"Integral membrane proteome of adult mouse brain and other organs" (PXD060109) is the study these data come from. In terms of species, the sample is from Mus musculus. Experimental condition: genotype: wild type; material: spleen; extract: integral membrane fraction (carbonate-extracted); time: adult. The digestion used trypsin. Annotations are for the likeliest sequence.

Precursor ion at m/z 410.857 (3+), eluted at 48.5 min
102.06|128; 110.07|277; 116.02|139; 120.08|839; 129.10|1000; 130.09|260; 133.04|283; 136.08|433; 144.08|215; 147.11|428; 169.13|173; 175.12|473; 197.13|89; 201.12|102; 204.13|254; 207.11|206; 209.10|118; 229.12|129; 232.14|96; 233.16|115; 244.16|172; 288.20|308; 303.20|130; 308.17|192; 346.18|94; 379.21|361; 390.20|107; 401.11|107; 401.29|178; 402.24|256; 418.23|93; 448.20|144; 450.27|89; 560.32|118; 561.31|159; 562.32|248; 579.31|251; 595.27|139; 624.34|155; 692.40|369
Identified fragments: y1 = 147.11, y4 = 448.20, y5 = 595.27, b2 = 209.10, b3 = 308.17, b4 = 379.21, y1-H2O = 129.10, y1-NH3 = 130.09, H immonium = 110.07, F immonium = 120.08, C(cam) immonium = 133.04
Sequences that fit:
- AHVAPC(cam)FDAS(fo)K [0.85]
Mods: carbamidomethylation on C6 and formylation on S10 | Molecular formula: C53H79N15O17S | Monoisotopic mass: 1229.5499 Da | Intensity explained: 43% | Backbone bonds with an ion: 6 of 10 | From protein: Filamin-A (Flna, Q8BTM8) | Residues: 1152-1162 | Taxon: Mus musculus